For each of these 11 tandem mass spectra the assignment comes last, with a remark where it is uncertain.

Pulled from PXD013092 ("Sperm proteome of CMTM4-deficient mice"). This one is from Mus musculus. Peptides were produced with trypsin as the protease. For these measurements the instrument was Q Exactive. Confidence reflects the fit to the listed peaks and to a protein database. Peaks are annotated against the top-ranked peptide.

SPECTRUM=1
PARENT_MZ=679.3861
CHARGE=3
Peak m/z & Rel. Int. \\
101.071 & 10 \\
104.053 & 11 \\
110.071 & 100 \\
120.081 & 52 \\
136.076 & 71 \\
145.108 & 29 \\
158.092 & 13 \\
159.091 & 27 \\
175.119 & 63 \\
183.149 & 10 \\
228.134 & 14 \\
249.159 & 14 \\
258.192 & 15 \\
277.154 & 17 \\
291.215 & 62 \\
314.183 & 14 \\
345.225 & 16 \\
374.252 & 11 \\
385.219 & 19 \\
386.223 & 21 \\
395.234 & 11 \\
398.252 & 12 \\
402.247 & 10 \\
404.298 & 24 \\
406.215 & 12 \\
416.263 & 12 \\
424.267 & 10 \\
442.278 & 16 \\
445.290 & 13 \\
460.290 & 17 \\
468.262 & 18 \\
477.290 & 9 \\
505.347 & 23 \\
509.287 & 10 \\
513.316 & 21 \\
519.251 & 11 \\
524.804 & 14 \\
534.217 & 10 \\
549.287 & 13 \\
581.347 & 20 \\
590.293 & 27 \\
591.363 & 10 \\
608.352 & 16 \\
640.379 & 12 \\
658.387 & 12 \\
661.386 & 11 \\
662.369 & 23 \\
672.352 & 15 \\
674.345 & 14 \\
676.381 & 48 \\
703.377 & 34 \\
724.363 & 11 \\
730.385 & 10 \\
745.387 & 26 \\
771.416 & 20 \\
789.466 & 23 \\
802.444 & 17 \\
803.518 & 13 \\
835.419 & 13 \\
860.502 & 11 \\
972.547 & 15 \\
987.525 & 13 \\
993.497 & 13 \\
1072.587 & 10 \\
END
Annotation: -
Sequence: unknown

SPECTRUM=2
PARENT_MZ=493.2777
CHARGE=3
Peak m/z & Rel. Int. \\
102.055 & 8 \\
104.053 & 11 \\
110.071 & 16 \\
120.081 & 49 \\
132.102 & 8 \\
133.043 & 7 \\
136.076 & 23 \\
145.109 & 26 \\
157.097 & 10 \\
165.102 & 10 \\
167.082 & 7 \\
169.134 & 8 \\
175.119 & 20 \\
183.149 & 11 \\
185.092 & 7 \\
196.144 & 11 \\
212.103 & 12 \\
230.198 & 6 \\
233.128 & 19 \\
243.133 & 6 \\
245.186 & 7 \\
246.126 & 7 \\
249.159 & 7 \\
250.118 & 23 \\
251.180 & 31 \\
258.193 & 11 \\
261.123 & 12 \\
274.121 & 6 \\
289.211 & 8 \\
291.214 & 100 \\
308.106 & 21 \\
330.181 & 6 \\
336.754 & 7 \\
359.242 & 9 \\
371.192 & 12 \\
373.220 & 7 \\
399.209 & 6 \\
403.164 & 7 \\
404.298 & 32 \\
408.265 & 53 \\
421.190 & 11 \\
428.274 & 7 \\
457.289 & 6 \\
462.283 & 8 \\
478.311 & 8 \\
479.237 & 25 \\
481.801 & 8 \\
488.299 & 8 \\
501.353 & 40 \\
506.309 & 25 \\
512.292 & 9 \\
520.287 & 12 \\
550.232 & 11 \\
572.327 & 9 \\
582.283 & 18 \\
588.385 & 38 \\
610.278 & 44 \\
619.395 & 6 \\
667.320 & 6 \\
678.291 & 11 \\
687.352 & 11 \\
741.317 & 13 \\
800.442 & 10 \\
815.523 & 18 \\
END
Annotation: -
Sequence: no reliable match

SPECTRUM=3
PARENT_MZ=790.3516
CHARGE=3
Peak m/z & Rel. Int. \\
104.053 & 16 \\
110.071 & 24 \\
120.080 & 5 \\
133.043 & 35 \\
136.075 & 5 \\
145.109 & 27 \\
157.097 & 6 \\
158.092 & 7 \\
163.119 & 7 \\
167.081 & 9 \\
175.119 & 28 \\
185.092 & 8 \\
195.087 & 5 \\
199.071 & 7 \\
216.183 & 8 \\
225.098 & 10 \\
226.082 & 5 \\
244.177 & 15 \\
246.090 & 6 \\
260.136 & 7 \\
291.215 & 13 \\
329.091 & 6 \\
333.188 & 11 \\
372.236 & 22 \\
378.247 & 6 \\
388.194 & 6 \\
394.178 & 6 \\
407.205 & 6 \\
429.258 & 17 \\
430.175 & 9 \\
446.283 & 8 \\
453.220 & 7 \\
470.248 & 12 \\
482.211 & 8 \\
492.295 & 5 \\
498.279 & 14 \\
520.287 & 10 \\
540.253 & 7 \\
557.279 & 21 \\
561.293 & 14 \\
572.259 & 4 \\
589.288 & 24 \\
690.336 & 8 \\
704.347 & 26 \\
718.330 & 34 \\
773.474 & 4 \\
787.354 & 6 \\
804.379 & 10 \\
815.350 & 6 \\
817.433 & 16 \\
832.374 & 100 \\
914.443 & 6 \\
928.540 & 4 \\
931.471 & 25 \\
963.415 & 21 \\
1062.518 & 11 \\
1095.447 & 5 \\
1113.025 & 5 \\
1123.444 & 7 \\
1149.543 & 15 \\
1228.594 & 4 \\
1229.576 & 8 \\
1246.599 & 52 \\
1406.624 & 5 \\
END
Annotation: -
Sequence: no confident match

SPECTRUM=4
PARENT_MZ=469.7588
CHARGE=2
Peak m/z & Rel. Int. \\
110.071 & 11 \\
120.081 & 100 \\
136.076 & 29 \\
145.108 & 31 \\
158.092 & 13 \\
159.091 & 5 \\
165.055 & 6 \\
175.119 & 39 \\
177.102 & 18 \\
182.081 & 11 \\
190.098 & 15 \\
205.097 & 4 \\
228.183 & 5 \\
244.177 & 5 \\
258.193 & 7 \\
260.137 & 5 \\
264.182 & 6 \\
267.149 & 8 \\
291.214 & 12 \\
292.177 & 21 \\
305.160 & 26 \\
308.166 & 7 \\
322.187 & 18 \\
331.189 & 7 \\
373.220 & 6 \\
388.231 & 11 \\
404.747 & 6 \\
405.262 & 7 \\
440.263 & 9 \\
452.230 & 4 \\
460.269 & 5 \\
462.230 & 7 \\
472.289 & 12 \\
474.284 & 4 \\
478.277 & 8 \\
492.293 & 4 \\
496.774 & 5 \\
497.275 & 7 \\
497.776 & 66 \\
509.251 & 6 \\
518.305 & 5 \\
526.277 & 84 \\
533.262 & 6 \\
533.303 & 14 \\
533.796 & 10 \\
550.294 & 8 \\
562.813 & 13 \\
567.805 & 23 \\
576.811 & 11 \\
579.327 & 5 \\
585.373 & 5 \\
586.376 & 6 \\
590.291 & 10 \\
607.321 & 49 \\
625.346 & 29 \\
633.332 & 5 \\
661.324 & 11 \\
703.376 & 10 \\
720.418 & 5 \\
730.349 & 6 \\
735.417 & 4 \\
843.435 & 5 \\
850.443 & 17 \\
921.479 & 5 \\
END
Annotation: -
Sequence: none found

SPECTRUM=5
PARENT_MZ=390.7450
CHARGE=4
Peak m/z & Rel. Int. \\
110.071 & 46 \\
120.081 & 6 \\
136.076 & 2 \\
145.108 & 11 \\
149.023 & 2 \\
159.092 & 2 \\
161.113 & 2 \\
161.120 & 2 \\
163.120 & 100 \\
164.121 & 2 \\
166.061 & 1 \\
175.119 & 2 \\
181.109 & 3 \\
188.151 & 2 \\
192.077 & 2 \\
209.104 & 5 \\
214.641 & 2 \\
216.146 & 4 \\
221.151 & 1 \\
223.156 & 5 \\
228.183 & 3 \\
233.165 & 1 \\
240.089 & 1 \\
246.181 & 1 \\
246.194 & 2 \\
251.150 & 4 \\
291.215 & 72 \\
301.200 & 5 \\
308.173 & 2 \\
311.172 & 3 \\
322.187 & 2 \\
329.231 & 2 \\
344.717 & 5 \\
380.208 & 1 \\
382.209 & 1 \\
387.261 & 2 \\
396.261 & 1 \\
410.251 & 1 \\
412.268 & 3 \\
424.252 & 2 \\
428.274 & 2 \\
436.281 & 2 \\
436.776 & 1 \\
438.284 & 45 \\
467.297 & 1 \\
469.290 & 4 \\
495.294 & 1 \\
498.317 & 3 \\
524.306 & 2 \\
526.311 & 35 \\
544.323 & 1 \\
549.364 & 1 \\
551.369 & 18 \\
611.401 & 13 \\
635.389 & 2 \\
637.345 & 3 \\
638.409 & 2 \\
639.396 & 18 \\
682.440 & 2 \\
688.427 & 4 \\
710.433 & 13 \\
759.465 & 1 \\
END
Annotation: 120.081 [Imm-F], 145.108 [intact tag], 175.119 [y1], 322.187 [y2], 344.717 [y5^2+], 396.261 [y8^3+], 436.776 [b6^2+], 688.427 [y5], 759.465 [b5]
Sequence: [Acetyl]-MLSLK[iTRAQ4plex]LPRLFR
Confidence: 0.35
Other possibilities: [iTRAQ4plex]-K[iTRAQ4plex]STGIFSIFK[iTRAQ4plex] (0.05)
The evidence is split between these peptides.

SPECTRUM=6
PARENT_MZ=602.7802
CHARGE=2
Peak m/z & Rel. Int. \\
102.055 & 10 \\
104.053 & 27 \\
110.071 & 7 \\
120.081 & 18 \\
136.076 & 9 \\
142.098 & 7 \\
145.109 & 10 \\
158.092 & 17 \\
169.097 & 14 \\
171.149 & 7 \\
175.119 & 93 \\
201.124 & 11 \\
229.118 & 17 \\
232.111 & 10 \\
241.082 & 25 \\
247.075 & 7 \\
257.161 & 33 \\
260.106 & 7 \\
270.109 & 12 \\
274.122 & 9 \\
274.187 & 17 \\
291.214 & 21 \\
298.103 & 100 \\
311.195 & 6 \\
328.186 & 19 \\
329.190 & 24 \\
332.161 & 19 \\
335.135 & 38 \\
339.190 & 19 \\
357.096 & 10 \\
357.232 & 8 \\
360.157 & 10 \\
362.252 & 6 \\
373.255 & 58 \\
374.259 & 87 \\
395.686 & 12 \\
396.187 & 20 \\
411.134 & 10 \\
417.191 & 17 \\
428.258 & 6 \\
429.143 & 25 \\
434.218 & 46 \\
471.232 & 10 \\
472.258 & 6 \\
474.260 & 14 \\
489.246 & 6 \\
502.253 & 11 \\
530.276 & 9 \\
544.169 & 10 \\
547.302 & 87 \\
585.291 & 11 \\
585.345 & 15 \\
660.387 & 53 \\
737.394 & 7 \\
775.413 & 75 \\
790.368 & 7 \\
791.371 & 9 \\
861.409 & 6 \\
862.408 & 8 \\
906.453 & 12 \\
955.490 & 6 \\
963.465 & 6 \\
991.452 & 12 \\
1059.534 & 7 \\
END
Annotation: -
Sequence: no confident match

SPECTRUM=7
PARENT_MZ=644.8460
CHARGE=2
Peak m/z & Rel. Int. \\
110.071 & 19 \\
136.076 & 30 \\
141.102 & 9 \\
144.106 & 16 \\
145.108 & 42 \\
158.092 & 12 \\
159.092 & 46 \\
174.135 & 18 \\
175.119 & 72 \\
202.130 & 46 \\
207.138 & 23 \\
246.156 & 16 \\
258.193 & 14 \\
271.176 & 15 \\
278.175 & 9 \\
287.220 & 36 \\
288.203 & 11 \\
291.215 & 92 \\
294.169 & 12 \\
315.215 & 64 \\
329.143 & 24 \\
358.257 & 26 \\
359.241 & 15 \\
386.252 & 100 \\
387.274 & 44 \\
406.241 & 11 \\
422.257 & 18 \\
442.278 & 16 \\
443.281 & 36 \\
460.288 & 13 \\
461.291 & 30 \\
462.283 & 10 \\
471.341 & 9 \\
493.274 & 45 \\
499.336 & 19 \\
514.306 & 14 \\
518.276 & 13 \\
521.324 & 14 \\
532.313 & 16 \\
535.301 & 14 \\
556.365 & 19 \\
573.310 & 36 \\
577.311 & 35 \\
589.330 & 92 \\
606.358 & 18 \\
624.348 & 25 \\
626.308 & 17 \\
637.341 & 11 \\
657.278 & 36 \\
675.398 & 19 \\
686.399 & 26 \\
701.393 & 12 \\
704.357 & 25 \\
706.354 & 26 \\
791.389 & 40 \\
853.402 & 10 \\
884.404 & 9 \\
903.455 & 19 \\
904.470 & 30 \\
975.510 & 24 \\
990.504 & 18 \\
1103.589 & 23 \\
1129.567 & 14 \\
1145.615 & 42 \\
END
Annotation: -
Sequence: no reliable match

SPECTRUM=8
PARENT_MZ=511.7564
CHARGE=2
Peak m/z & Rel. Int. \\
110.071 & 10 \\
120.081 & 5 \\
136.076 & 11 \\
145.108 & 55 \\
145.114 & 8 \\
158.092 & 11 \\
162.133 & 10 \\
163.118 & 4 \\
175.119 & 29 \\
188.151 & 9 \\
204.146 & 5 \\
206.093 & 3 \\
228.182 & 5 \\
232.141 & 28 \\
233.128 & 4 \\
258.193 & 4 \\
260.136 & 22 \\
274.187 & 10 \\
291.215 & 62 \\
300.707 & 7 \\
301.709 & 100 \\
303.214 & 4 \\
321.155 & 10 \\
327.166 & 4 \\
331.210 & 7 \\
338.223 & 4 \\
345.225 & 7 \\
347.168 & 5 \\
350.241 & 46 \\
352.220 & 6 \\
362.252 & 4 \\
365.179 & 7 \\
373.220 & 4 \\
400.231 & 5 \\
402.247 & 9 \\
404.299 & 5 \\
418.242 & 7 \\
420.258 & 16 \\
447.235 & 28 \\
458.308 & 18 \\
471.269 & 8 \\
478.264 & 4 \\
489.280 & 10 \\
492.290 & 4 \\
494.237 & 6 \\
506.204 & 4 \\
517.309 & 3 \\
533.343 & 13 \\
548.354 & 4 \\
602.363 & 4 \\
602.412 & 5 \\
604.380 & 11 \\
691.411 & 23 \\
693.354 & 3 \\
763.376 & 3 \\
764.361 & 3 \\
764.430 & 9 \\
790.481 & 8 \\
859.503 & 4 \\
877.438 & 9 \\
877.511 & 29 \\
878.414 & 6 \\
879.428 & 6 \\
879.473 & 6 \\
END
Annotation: 145.108 [intact tag], 158.092 [y1-NH3], 175.119 [y1], 232.141 [y2], 260.136 [b1], 400.231 [y4-H2O], 418.242 [y4], 506.204 [b3], 517.309 [y5], 763.376 [y7]
Sequence: [iTRAQ4plex]-DMDVVSGR
Confidence: 0.60
Other possibilities: none

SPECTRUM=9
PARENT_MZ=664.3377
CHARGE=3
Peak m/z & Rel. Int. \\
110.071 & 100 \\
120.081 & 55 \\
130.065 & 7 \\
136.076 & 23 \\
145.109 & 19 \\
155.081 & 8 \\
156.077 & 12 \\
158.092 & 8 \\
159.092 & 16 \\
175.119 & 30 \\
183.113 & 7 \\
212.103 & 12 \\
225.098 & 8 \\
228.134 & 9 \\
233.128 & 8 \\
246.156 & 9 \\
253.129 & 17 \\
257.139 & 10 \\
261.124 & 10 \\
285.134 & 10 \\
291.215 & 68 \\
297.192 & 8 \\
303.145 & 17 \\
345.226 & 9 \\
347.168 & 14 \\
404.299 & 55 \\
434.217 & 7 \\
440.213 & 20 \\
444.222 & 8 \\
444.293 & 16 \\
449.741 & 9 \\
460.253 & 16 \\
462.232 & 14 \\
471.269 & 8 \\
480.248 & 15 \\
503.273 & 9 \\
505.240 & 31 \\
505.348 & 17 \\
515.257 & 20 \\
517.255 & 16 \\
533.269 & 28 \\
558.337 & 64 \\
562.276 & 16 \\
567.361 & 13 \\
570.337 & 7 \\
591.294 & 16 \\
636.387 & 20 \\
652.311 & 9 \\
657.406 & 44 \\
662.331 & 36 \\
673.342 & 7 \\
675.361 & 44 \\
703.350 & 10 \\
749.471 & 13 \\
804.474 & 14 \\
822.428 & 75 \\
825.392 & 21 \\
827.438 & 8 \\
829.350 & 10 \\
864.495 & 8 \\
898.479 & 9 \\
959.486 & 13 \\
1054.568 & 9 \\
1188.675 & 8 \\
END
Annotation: -
Sequence: unknown

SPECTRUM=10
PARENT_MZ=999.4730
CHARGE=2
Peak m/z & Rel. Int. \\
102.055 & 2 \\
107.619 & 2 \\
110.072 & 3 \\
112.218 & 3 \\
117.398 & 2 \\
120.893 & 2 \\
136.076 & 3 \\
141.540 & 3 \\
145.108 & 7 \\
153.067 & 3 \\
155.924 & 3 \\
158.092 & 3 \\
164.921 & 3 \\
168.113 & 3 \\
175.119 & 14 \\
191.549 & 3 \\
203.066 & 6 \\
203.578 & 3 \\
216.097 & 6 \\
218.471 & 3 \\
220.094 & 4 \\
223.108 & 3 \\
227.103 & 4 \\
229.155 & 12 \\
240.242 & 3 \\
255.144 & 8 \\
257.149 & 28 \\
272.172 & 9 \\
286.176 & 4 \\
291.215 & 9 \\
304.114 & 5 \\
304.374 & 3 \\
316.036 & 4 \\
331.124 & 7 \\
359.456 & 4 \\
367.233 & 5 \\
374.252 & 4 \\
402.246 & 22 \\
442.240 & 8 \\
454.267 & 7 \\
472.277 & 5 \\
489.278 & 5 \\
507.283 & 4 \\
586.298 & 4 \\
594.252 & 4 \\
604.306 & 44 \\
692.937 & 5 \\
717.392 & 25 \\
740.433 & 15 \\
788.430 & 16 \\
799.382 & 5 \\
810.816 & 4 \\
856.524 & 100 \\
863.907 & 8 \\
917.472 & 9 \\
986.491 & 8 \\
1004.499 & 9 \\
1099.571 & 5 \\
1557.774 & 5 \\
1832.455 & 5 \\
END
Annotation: 102.055 [Imm-E], 145.108 [intact tag], 203.066 [y2-NH3], 220.094 [y2], 304.114 [y3-NH3], 331.124 [internal-TND], 374.252 [a3], 402.246 [b3], 489.278 [b4], 586.298 [b5-H2O], 604.306 [b5], 717.392 [b6], 788.430 [b7], 917.472 [b8], 986.491 [b9-H2O], 1004.499 [b9], 1099.571 [b10-H2O]
Sequence: [iTRAQ4plex]-SGLSDLAESLTNDTETNS
Confidence: 0.90
Other possibilities: none

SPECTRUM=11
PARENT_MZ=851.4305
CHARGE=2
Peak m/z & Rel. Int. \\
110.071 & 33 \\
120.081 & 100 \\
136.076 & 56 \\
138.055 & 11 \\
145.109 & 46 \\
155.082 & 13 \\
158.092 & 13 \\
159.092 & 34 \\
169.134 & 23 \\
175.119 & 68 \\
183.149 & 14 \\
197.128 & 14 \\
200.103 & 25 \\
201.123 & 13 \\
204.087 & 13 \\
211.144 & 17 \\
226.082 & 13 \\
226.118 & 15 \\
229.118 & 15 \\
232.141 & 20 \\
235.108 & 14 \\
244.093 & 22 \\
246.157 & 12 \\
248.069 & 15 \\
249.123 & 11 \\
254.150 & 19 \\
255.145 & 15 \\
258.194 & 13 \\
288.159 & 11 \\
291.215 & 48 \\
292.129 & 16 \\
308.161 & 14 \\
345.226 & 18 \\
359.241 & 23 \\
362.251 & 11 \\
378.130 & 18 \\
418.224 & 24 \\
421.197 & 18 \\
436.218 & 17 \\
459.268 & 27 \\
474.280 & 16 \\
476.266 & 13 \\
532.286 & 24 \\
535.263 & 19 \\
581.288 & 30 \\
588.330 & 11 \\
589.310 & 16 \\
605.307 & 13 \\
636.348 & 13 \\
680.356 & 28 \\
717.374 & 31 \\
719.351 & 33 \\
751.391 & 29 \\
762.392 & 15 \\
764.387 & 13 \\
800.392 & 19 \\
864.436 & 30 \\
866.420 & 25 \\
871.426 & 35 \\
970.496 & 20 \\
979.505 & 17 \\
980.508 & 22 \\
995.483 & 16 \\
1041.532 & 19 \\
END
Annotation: -
Sequence: not identified